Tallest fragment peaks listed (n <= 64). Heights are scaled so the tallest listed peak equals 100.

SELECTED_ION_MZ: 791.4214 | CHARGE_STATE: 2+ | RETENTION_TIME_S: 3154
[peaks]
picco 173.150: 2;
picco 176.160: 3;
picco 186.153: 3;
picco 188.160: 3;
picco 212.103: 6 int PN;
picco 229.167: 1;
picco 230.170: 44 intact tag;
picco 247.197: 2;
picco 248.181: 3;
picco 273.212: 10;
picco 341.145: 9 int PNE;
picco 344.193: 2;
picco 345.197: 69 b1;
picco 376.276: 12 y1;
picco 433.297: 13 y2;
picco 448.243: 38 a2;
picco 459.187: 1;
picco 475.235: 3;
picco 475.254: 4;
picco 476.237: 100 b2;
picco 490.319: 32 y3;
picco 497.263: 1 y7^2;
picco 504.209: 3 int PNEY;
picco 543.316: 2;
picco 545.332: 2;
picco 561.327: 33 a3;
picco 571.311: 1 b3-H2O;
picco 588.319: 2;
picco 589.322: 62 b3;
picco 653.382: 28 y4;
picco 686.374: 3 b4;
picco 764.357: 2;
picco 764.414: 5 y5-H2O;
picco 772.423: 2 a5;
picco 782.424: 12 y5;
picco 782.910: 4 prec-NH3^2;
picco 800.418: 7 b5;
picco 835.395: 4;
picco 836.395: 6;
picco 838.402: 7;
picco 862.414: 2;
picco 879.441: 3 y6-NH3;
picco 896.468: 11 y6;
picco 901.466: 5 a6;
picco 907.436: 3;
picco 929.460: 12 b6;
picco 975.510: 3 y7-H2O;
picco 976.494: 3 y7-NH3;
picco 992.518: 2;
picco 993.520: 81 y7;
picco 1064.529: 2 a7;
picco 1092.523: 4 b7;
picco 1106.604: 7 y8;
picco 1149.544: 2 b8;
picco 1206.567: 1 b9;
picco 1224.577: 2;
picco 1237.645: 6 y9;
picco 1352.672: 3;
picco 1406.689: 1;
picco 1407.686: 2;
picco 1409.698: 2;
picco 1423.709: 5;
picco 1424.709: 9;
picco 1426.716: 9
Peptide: [+229.1629]-DMLPNEYGGK[+229.1629] (confidence 0.99)
Calculated mass: 1580.8274 Da
Precursor mass error: +0.5 ppm
Matched intensity: 86%
Cleavages seen: 9 of 9
Measured neutral mass: 1580.828 Da
Stretches of unproven order: none

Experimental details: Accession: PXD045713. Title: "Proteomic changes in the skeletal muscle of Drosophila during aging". Sample: Drosophila melanogaster. Sample details: run type: fraction series; strain: w1118; material: thorax (skeletal muscle), male; mixed conditions: age 1 week and 8 weeks; fraction: 13. Enzyme: trypsin. The mass spectrometer used was Orbitrap Fusion, with HCD as the fragmentation method.